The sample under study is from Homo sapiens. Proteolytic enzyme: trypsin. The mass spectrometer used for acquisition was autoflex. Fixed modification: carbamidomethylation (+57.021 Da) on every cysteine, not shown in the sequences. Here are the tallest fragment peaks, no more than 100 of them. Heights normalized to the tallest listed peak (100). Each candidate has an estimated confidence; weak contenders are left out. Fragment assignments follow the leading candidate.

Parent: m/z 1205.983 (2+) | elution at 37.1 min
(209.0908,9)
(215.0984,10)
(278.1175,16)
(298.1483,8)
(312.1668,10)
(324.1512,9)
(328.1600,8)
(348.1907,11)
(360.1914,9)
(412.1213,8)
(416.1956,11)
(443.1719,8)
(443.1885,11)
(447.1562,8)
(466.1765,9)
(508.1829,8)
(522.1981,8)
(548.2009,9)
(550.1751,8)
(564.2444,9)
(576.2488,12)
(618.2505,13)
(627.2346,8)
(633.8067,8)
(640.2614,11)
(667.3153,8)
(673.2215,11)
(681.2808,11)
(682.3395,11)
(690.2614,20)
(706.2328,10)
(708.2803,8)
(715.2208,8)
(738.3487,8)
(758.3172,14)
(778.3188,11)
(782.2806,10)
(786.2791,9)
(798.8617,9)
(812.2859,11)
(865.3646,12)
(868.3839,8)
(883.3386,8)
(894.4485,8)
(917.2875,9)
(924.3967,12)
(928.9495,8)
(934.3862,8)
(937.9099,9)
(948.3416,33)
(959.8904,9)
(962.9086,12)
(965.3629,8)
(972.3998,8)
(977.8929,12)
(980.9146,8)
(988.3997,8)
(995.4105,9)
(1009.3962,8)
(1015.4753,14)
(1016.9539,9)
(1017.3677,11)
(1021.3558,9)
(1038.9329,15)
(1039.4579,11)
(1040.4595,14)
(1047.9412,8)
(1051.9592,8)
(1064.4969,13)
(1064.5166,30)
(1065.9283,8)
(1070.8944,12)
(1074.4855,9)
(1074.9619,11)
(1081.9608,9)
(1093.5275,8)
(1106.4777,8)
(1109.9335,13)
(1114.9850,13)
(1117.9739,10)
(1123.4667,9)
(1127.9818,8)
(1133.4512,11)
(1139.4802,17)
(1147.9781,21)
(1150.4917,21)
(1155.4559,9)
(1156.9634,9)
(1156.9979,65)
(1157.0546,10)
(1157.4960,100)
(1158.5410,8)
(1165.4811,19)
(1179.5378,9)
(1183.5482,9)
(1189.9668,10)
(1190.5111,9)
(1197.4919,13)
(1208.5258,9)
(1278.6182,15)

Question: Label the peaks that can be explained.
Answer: y3 = 324.1512, y11 = 1064.5166, y12 = 1179.5378, y13 = 1278.6182, b5 = 673.2215, b7 = 917.2875, b21^2 = 1123.4667, y21-H2O^2 = 1139.4802, b6-H3PO4 = 690.2614, b8-H3PO4 = 948.3416, b17-H3PO4^2 = 924.3967, b18-H3PO4^2 = 959.8904, b19-H3PO4^2 = 995.4105, b20-H3PO4^2 = 1038.9329, parent-H3PO4^2 = 1156.9979, parent-NH3^2 = 1197.4919, internal KS(+79.97)F = 443.1719, parent-H3PO4^2+i = 1157.4960

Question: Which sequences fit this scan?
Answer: DKS(+79.97)FDDEESVDGNRPSSAASAF, probability 85%; alternatively DKSFDDEES(+79.97)VDGNRPSSAASAF, probability 15%